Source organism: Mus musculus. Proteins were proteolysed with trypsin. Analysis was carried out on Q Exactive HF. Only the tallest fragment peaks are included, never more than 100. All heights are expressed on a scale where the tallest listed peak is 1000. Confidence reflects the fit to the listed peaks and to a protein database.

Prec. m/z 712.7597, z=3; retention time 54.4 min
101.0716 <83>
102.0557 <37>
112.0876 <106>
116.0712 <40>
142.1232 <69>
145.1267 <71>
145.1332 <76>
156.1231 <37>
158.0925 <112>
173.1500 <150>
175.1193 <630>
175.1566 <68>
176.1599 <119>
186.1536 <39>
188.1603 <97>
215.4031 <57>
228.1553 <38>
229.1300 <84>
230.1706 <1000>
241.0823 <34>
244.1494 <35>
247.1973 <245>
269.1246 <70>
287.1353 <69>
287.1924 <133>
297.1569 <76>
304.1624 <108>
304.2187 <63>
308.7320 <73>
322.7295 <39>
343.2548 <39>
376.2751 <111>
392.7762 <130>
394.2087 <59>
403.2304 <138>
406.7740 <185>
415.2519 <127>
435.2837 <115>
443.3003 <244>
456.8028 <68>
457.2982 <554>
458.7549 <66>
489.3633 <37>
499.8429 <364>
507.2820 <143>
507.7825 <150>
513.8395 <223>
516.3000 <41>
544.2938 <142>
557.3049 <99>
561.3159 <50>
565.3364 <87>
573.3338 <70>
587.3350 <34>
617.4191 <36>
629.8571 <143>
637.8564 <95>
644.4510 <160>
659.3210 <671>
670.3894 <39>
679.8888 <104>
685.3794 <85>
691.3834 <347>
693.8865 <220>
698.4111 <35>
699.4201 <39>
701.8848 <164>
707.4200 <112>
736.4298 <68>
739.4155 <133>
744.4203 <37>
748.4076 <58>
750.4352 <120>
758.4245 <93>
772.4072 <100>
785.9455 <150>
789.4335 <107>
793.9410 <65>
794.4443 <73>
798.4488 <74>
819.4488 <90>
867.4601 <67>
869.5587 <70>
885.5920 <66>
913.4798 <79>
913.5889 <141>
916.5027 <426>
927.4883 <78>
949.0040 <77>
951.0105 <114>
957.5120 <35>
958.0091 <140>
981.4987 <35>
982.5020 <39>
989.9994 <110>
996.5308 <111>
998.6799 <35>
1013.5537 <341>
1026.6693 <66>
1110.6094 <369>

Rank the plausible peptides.
1) (+229.16)-GK(+229.16)PATLPPPAQVQAFR (0.90)

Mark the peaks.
[(175.1193, "y1"), (748.4076, "y6"), (819.4488, "y7"), (916.5027, "y8"), (458.7549, "y8^2"), (1013.5537, "y9"), (507.2820, "y9^2"), (1110.6094, "y10"), (287.1924, "b1"), (644.4510, "b2"), (322.7295, "b2^2"), (406.7740, "b4^2"), (913.5889, "b5"), (457.2982, "b5^2"), (1026.6693, "b6"), (513.8395, "b6^2"), (158.0925, "y1-NH3"), (996.5308, "y9-NH3"), (885.5920, "a5"), (998.6799, "a6"), (297.1569, "int(PAQ)"), (394.2087, "int(PPAQ)"), (101.0716, "immonium Q"), (112.0876, "immonium R-NH3"), (230.1706, "intact tag"), (507.7825, "y9^2 13C")]

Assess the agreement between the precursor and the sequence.
Against the calculated m/z of 712.7613, the error is -2.3 ppm.

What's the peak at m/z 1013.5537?
At m/z 1013.5537: y9, corresponding to the last 9 residues (PPAQVQAFR), charge 1+.